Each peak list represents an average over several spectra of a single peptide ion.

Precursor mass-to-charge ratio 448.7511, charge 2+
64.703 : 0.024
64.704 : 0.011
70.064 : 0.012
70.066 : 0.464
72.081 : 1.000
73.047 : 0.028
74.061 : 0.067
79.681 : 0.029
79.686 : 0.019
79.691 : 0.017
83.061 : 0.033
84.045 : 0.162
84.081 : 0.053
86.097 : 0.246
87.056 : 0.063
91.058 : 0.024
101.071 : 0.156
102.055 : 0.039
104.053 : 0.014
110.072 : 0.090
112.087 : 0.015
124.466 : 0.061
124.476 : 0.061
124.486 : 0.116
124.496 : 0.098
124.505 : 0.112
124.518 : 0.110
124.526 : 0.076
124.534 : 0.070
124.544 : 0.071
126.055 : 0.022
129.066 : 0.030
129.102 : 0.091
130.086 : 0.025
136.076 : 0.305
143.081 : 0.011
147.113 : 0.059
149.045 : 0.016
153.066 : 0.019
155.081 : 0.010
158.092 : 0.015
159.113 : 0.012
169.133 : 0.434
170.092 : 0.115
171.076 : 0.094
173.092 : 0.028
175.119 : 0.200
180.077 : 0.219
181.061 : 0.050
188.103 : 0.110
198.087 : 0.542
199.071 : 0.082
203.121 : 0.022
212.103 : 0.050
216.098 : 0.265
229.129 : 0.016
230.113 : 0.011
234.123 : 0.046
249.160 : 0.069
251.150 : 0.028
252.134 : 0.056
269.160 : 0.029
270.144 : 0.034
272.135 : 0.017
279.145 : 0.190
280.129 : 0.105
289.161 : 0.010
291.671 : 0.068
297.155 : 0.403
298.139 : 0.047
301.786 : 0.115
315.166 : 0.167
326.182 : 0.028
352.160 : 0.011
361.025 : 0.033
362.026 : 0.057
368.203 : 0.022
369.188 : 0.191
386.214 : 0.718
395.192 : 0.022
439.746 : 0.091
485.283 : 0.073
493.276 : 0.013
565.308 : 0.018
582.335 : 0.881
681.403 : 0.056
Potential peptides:
#1 QSVPVPNR (confidence 99%)
PTMs: none; Monoisotopic mass: 895.4876 Da; Intensity explained: 60%; Backbone bonds with an ion: 6 of 7; Source protein: Protein TraB (traB, P41067); Position in protein: 187-194; Order not shown by the fragments: Q1-S2
Fragment assignments: imm(P) (70.066); imm(V) (72.081); imm(Q-NH3) (84.045); imm(N) (87.056); a1 (101.071); imm(R-NH3) (112.087); y1-NH3 (158.092); y1 (175.119); a2 (188.103); b2-H2O (198.087); b2-NH3 (199.071); internal PN (212.103); b2 (216.098); y2-NH3 (272.135); y2 (289.161); y5^2 (291.671); b3-H2O (297.155); b3-NH3 (298.139); b3 (315.166); y3-H2O (368.203); y3-NH3 (369.188); y3 (386.214); b4-NH3 (395.192); p-H2O^2 (439.746); y4 (485.283); b5-H2O (493.276); y5-NH3 (565.308); y5 (582.335); y6 (681.403)

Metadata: This one is from Escherichia coli. Fragmentation mode: HCD.